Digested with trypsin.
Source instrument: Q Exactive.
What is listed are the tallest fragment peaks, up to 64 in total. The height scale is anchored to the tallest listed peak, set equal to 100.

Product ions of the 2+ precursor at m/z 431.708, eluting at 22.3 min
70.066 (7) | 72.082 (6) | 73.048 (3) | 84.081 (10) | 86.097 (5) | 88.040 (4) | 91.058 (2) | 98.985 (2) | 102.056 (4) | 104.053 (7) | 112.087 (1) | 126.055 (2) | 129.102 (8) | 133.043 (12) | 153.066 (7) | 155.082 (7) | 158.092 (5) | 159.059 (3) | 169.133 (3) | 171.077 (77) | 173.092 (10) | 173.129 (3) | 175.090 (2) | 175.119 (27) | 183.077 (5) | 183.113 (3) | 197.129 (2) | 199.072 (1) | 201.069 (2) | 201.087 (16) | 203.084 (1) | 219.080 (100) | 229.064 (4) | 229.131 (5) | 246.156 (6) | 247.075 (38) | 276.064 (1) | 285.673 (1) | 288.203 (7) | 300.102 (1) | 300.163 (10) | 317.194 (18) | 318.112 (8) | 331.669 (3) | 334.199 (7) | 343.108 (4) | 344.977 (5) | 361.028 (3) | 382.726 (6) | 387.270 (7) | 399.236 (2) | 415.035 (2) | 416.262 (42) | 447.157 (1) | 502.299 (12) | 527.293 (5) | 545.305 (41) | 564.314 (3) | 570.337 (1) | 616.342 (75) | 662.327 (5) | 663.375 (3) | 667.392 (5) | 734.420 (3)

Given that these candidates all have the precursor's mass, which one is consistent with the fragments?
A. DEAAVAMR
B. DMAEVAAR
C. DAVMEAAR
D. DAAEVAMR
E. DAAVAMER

Option: B; peptide: DMAEVAAR.

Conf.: near certain
What each peak is: a2 (219.080); y6 (616.342); y4 (416.262); y5 (545.305); b2 (247.075); y1 (175.119); y3 (317.194); internal-AE (201.087); internal-AE-CO (173.092); b3 (318.112); imm(M) (104.053); imm(V) (72.082); y2 (246.156); y2-NH3 (229.131); y5-H2O (527.293); y1-NH3 (158.092); internal-AE-H2O (183.077); a1 (88.040); b2-H2O (229.064); imm(E) (102.056); internal-MA-CO (175.090); y4-NH3 (399.236); imm(R-NH3) (112.087); b3-H2O (300.102); b4 (447.157); internal-MA (203.084)